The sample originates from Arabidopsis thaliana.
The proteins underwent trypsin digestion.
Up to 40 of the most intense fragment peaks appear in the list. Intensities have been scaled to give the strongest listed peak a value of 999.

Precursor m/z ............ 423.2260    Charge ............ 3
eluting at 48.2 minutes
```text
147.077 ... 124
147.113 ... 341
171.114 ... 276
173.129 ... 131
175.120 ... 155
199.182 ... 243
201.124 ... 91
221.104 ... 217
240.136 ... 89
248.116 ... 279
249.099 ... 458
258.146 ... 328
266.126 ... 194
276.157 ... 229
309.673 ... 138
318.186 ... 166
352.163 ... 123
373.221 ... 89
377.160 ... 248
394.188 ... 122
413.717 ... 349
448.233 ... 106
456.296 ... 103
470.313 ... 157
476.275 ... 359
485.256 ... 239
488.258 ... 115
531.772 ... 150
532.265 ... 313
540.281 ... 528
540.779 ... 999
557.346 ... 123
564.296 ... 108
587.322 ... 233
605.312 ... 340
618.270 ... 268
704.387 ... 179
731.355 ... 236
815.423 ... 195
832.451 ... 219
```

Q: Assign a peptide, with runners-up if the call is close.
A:
1. GLQHQVESLEK (0.99)

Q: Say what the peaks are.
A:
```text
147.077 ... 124 ?
147.113 ... 341 y1
171.114 ... 276 b2
173.129 ... 131 int(SL-CO)
175.120 ... 155 ?
199.182 ... 243 ?
201.124 ... 91 int(SL)
221.104 ... 217 ?
240.136 ... 89 ?
248.116 ... 279 ?
249.099 ... 458 ?
258.146 ... 328 y2-H2O
266.126 ... 194 int(QH)
276.157 ... 229 y2
309.673 ... 138 ?
318.186 ... 166 ?
352.163 ... 123 ?
373.221 ... 89 ?
377.160 ... 248 ?
394.188 ... 122 int(QHQ)
413.717 ... 349 ?
448.233 ... 106 ?
456.296 ... 103 ?
470.313 ... 157 ?
476.275 ... 359 y4
485.256 ... 239 y8^2+
488.258 ... 115 b9-NH3^2+
531.772 ... 150 ?
532.265 ... 313 ?
540.281 ... 528 y9-H2O^2+
540.779 ... 999 y9-NH3^2+
557.346 ... 123 ?
564.296 ... 108 b5
587.322 ... 233 ?
605.312 ... 340 y5
618.270 ... 268 ?
704.387 ... 179 y6
731.355 ... 236 ?
815.423 ... 195 y7-NH3
832.451 ... 219 y7
```

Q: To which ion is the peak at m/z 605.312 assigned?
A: The peak at m/z 605.312 belongs to y5, i.e. the last 5 residues (ESLEK), charge 1+.

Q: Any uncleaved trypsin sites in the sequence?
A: There are none.